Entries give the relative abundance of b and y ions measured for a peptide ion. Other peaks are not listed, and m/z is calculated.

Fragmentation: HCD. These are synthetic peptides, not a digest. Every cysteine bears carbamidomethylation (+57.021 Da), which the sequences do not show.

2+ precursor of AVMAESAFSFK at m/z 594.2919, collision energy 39
147.113 40 y1
171.113 97 b2
294.181 61 y2
300.163 1 y5++
302.153 22 b3
373.190 4 b4
381.213 100 y3
408.200 3 y7++
502.233 1 b5
509.239 1 y9++
528.282 59 y4
599.319 27 y5
686.351 55 y6
815.393 44 y7
886.430 66 y8
1017.471 31 y9

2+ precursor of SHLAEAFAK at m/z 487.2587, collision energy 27
147.113 12 y1
218.150 12 y2
225.098 100 b2
338.182 31 b3
365.218 6 y3
378.687 1 b7++
409.219 5 b4
436.255 10 y4
443.743 38 y8++
538.262 6 b5
565.298 7 y5
609.299 12 b6
636.335 52 y6
749.419 100 y7
756.367 11 b7
827.405 6 b8

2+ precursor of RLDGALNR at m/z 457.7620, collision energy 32
175.119 62 y1
270.192 9 b2
289.162 3 y2
385.219 78 b3
402.246 3 y3
442.241 7 b4
473.283 2 y4
513.278 47 b5
530.305 100 y5
626.362 38 b6
645.331 33 y6
740.405 37 b7
758.416 42 y7

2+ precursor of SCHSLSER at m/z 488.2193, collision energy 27
175.119 12 y1
248.070 17 b2
304.162 2 y2
364.688 100 y6++
385.129 14 b3
391.194 11 y3
444.703 21 y7++
472.161 7 b4
504.278 15 y4
585.245 3 b5
591.310 55 y5
672.277 1 b6
728.369 55 y6
801.320 2 b7

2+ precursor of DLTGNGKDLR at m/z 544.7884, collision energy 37
175.119 40 y1
229.118 22 b2
288.203 100 y2
351.698 5 y6++
380.209 8 y7++
403.230 18 y3
430.733 11 y8++
501.230 4 b5
588.346 10 y5
702.389 9 y6
759.411 33 y7
801.374 13 b8
860.458 34 y8

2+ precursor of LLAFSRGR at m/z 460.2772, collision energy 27
175.119 24 y1
227.175 100 b2
232.140 13 y2
238.140 2 y4++
298.213 30 b3
311.675 16 y5++
347.193 51 y6++
403.735 69 y7++
445.281 10 b4
475.274 18 y4
622.342 22 y5
688.414 10 b6
693.379 82 y6
745.436 11 b7
806.463 10 y7

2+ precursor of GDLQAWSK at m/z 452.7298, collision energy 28
147.113 44 y1
173.056 25 b2
234.145 45 y2
286.140 17 b3
366.706 48 y6++
414.198 5 b4
420.224 38 y3
485.235 9 b5
491.261 100 y4
619.320 71 y5
732.404 43 y6

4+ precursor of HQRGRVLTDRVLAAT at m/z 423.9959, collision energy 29
120.066 37 y1
191.103 4 y2
266.125 1 b2
318.178 4 b5++
355.197 1 b9+++
367.712 1 b6++
407.230 10 b10+++
424.254 1 b7++
440.253 7 b11+++
477.948 32 b12+++
501.627 100 b13+++
519.306 2 y14+++
525.306 87 b14+++
532.291 7 b9++
659.876 1 b11++
716.418 2 b12++
751.937 5 b13++